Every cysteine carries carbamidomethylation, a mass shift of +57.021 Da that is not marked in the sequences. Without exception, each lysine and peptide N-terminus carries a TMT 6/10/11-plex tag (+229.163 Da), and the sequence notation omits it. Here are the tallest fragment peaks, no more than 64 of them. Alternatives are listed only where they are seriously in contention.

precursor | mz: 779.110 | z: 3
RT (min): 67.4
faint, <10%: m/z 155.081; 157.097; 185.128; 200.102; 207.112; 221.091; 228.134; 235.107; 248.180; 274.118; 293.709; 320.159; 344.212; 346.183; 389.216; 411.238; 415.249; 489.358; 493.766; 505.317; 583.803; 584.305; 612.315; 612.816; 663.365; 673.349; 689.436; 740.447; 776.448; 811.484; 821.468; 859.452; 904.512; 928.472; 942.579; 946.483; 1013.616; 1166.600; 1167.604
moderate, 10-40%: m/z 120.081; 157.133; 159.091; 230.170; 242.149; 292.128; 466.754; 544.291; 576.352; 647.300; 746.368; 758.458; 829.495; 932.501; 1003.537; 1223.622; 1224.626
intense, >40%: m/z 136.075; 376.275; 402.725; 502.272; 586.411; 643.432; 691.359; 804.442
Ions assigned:
  376.28 y1 +K
  489.36 y2 +L
  586.41 y3 +P
  293.71 y3(2+)
  643.43 y4 +G
  758.46 y5 +D
  829.50 y6 +A
  942.58 y7 +I
  1013.62 y8 +A
  344.21 b1 +N
  415.25 b2 +A
  544.29 b3 +E
  691.36 b4 +F
  804.44 b5 +L
  932.50 b6 +Q
  1003.54 b7 +A
  1166.60 b8 +Y
  1223.62 b9 +G
  740.45 y5-H2O
  811.48 y6-H2O
  576.35 y10-H2O(2+)
  673.35 b4-H2O
  663.37 a4
  776.45 a5
  155.08 internal GP
  157.10 internal GV
  157.13 internal AI-CO
  185.13 internal AI
  200.10 internal QA
  207.11 internal AY-CO
  221.09 internal YG
  228.13 internal GVA
  235.11 internal AY
  242.15 internal LQ
  292.13 internal AYG
  320.16 internal YGV
  389.22 internal FLQ
  120.08 F immonium
  136.08 Y immonium
  230.17 tag ion
  1167.60 b8 M+1
  1224.63 b9 M+1
Assignment: NAEFLQAYGVAIADGPLK
Conf.: firm
Modified residues: only the fixed ones
Calculated monoisotopic mass: 2334.2989 Da
Explained intensity: 75%
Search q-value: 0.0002
Measured neutral mass: 2334.308 Da
Stretches of unproven order: none

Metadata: Peptides were generated by digestion with trypsin.